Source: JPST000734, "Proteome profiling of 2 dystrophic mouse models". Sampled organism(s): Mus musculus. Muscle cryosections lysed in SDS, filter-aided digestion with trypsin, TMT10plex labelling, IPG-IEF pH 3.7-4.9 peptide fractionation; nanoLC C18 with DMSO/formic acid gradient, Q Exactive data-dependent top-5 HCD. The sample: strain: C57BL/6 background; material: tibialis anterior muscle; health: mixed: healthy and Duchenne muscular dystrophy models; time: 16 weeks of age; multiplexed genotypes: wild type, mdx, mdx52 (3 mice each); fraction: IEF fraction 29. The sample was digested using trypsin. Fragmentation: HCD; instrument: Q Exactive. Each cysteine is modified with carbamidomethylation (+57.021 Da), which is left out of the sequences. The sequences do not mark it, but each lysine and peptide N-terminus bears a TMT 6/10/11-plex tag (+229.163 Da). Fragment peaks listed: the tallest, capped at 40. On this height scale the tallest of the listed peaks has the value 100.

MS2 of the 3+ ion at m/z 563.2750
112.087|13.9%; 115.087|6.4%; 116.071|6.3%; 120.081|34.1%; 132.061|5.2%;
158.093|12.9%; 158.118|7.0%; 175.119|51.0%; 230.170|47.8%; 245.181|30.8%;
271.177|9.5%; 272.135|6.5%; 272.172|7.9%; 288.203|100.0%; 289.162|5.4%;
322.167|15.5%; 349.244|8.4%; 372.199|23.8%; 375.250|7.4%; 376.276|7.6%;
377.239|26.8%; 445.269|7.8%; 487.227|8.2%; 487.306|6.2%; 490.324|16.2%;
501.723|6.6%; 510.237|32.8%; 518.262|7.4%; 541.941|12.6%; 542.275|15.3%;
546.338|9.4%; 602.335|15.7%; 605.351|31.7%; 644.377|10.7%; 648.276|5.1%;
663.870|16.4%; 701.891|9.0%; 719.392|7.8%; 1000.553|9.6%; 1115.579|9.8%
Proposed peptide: FLN(deam)NFDRDM(ox)NR
Conf.: 95%
Calculated mass: 1686.7987 Da
Error: +2.6 ppm
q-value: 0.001
Precursor neutral mass: 1686.803 Da
Peaks accounted for: 175.119 = y1, 289.162 = y2, 377.239 = b1, 490.324 = b2, 605.351 = b3, 719.392 = b4, 158.093 = y1-NH3, 272.135 = y2-NH3, 372.199 = y3-CH4SO, 487.227 = y4-CH4SO, 349.244 = a1, 541.941 = parent-CH4SO^3, 112.087 = Imm-R-NH3, 120.081 = Imm-F, 230.170 = whole tag, 542.275 = parent-CH4SO^3 isotope